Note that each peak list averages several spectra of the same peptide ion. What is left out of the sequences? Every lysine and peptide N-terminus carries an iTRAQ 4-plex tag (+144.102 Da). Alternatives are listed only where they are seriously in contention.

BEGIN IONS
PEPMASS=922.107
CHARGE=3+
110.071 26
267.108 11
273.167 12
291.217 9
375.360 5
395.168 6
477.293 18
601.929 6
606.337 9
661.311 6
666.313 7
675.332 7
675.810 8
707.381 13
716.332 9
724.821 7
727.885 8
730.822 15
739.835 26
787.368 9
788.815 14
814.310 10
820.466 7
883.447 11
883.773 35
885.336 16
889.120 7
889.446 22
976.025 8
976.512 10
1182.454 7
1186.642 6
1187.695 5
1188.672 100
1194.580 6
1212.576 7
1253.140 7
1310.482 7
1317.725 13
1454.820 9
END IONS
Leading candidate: QSS[Phospho]TADAPEAQHEPGITITEWK (40%) / QS[Phospho]STADAPEAQHEPGITITEWK (40%) / QSST[Phospho]ADAPEAQHEPGITITEWK (20%)
Localization is not certain.
Ion assignments under the best match:
m/z 291.217: y1
m/z 477.293: y2
m/z 606.337: y3
m/z 707.381: y4
m/z 820.466: y5
m/z 1188.672: y9
m/z 1317.725: y10
m/z 1454.820: y11
m/z 727.885: y11^2
m/z 976.025: y16^2
m/z 273.167: b1
m/z 814.310: b6
m/z 885.336: b7
m/z 1182.454: b10
m/z 788.815: b13^2
m/z 883.447: y14-NH3^2
m/z 1194.580: y20-NH3^2
m/z 716.332: b6-H3PO4
m/z 787.368: b7-H3PO4
m/z 1212.576: b11-H3PO4
m/z 675.332: b12-H3PO4^2
m/z 739.835: b13-H3PO4^2
m/z 889.446: precursor-H3PO4^3
m/z 267.108: int HE
m/z 395.168: int QHE
m/z 110.071: imm H
m/z 976.512: y16^2 13C

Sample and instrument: Taxon: Mus musculus. Fragmentation used: HCD.